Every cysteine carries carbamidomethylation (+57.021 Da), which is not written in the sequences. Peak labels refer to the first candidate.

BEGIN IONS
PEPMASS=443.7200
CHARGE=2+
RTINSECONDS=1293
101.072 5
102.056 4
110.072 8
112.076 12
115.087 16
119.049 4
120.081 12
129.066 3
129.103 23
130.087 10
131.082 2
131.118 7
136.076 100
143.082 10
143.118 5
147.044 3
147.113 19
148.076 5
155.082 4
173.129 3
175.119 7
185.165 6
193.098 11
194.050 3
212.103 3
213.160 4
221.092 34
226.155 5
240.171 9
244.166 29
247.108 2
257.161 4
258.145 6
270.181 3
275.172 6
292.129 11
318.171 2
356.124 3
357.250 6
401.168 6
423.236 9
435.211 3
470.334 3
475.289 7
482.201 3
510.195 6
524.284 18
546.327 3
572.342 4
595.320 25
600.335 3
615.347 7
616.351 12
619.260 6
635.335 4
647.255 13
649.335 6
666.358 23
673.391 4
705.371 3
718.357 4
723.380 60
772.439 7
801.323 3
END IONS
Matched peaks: int(GA-CO) (101.072), int(AA-CO) (115.087), immonium F (120.081), int(GA) (129.066), y1-H2O+ (129.103), y1-NH3+ (130.087), immonium Y (136.076), int(AA) (143.082), y1+ (147.113), a2+ (193.098), b2+ (221.092), y2-H2O+ (258.145), b3+ (292.129), parent-NH3++ (435.211), y4+ (524.284), y5+ (595.320), y6-NH3+ (649.335), y6+ (666.358), y7-H2O+ (705.371), y7+ (723.380)
Suggested sequence: YGAAFTQ[Deamidated]K (highly likely, 95%)
Chemical formula: C41H59N9O13 | Monoisotopic mass: 885.4232 Da | Explained intensity: 61% | Organism: Homo sapiens | Precursor neutral mass: 885.425 Da | Order not fixed by the main ion series: F5-Q7

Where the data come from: The specimen is from Homo sapiens. Experimental condition: material: blood plasma; clinical group: obesity; extract: undepleted plasma digest. The digestion used trypsin. Fragmentation used: HCD.